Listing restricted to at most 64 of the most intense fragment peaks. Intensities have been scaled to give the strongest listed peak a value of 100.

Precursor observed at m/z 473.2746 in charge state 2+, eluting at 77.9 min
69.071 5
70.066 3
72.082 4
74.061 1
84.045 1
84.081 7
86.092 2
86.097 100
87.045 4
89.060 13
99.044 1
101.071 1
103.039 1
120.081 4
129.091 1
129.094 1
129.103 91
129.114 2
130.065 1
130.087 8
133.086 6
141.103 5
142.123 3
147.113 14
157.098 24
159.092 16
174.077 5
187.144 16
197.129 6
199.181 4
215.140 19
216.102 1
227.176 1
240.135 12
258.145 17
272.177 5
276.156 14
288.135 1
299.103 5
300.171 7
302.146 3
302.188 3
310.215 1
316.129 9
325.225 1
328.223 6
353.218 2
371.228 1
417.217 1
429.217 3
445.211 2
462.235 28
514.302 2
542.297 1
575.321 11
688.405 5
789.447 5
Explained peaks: 147.113 -> y1 +K, 276.156 -> y2 +E, 462.235 -> y3 +W, 575.321 -> y4 +I, 688.405 -> y5 +L, 789.447 -> y6 +T, 157.098 -> b1 +(+43.01)-I, 258.145 -> b2 +T, 371.228 -> b3 +L, 130.087 -> y1-NH3, 445.211 -> y3-NH3, 240.135 -> b2-H2O, 353.218 -> b3-H2O, 129.103 -> a1, 187.144 -> int. TL-CO, 197.129 -> int. TL-H2O, 199.181 -> int. LI-CO, 215.140 -> int. TL, 227.176 -> int. LI, 272.177 -> int. IW-CO, 288.135 -> int. WE-CO, 300.171 -> int. IW, 310.215 -> int. TLI-H2O, 316.129 -> int. WE, 328.223 -> int. TLI, 429.217 -> int. IWE, 514.302 -> int. TLIW, 542.297 -> int. LIWE, 74.061 -> immonium T, 84.045 -> immonium E-H2O, 84.081 -> immonium K-NH3, 86.097 -> immonium L/I, 159.092 -> immonium W
Peptide call: (+43.01)-ITLIWEK
How sure: 90%
Could also be: -
Mods: carbamylation on the N-terminus | Molecular formula: C45H72N10O12 | Calculated monoisotopic mass: 944.5331 Da | Backbone bonds with an ion: 6 of 6 | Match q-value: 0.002 | Observed mass: 944.535 Da | Residues whose order the peaks leave open: none

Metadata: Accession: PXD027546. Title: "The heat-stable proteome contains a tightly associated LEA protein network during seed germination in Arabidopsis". Material from Arabidopsis thaliana was analysed. The sample: strain: Col-0; genotype: wild type; extract: heat-stable protein fraction. Digestion: trypsin. The measurements used Q Exactive HF as the mass spectrometer and HCD for fragmentation.